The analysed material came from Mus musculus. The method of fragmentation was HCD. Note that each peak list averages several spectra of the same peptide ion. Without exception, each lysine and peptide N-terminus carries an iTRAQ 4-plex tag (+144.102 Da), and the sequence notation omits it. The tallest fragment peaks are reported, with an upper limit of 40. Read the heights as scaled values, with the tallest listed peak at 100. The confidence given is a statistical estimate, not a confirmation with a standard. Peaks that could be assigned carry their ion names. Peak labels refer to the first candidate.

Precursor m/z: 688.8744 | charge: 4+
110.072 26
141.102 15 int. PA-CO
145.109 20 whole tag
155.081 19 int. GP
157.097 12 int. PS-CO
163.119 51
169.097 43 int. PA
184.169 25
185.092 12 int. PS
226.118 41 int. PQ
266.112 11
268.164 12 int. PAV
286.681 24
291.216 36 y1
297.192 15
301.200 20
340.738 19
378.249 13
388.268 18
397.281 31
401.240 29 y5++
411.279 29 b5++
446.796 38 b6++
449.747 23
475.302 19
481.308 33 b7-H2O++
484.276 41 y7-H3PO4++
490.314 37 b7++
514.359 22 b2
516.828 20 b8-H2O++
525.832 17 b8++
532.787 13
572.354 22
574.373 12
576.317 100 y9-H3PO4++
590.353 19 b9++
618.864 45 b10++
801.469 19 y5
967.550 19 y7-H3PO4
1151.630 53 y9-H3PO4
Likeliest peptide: PKPPIASAEGPAVPSPS[+79.9663]PQREK (prob. 0.98)
Modifications: phosphorylation on S17 | Elemental formula: C111[13C]9H199N31[15N]3O37P | Calculated mass: 2751.4686 Da | Matched intensity: 68% | Cleavages seen: 9 of 21 | From protein: F-box/LRR-repeat protein 19 (Fbxl19, Q6PB97) | Protein positions: 265-286 | Protein's organism: Mus musculus | Order not shown by the fragments: P1-K2, P3-I5, P11-S17, P18-E21